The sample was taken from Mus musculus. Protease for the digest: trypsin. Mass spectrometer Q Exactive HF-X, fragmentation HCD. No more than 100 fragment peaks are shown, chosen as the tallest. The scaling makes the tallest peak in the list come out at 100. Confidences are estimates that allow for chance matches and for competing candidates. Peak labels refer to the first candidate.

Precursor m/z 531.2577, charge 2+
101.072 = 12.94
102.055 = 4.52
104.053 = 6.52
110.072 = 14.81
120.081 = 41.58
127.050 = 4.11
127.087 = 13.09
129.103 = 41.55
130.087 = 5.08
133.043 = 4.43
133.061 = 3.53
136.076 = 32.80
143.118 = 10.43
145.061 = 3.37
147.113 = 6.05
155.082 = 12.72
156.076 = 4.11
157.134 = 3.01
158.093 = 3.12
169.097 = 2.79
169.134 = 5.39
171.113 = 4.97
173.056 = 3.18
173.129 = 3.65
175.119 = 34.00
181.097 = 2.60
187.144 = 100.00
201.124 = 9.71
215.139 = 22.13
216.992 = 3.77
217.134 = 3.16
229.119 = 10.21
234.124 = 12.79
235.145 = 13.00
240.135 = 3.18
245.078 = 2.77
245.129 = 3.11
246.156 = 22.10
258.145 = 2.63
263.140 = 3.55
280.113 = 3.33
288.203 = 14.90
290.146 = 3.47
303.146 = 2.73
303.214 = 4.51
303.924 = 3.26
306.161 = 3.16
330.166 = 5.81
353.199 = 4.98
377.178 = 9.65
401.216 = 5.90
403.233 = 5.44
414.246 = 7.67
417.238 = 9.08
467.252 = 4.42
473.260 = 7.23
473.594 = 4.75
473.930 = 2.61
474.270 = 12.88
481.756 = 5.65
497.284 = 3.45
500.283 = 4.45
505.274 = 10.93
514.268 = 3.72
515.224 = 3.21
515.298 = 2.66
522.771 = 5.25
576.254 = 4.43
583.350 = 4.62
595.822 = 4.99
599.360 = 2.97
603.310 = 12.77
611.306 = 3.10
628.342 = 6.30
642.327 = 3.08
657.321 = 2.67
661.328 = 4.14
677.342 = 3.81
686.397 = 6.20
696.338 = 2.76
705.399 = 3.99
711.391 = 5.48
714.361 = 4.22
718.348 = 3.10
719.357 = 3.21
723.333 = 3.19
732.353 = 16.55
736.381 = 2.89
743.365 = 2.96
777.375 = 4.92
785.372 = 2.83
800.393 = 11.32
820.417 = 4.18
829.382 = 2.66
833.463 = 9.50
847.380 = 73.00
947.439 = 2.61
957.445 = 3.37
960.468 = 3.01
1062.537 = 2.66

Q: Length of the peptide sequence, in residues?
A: 9 residues.

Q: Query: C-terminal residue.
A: R (arginine).

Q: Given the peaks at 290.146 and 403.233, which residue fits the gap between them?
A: It works out to 113.087, which fits leucine or isoleucine (L/I) (residue mass 113.084).

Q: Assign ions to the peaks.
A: y(1) at 175.119 | y(2) at 290.146 | y(3) at 403.233 | y(4) at 474.270 | y(5) at 603.310 | y(6) at 732.353 | y(7) at 847.380 | y(8) at 960.468 | b(2) at 215.139 | b(3) at 330.166 | y(1)-NH3 at 158.093 | a(2) at 187.144 | imm E at 102.055

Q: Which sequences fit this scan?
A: TLDEEALDR - 0.99

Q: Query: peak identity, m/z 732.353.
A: The identity of the m/z 732.353 peak is y(6): the last 6 residues (EEALDR), charge 1+.

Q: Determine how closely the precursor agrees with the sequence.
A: That is an error of -2.7 ppm, since the calculated m/z is 531.2591.